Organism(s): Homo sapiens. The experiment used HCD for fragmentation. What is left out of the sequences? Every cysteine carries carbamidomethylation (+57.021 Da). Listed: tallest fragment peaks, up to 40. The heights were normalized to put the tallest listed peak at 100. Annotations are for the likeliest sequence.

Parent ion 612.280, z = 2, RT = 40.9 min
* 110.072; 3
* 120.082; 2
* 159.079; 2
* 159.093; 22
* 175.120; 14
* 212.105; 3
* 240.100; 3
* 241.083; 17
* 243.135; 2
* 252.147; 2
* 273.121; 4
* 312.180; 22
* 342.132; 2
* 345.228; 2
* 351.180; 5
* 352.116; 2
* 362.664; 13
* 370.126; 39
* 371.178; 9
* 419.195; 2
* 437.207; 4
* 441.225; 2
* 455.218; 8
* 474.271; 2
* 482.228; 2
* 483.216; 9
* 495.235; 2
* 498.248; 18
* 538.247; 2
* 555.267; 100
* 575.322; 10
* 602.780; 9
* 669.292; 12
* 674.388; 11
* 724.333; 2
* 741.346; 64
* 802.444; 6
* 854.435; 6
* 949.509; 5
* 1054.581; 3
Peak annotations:
- 110.072: immonium H
- 159.093: immonium W
- 175.120: y(1)
- 241.083: b(2)
- 243.135: int(EL)
- 312.180: y(2)
- 342.132: a(3)
- 352.116: b(3)-H2O
- 362.664: y(6)-NH3++
- 370.126: b(3)
- 371.178: y(6)++
- 441.225: y(3)
- 455.218: a(4)
- 483.216: b(4)
- 498.248: y(4)
- 538.247: y(5)-NH3
- 555.267: y(5)
- 669.292: b(5)
- 741.346: y(6)
- 854.435: y(7)
Call: (pyro)-QEELWGGEHR (prob. 0.99)
Calculated monoisotopic mass: 1222.5367 Da | Bonds covered: 8 of 9 | Protein's organism: Homo sapiens | Residues whose order the peaks leave open: Q1-E2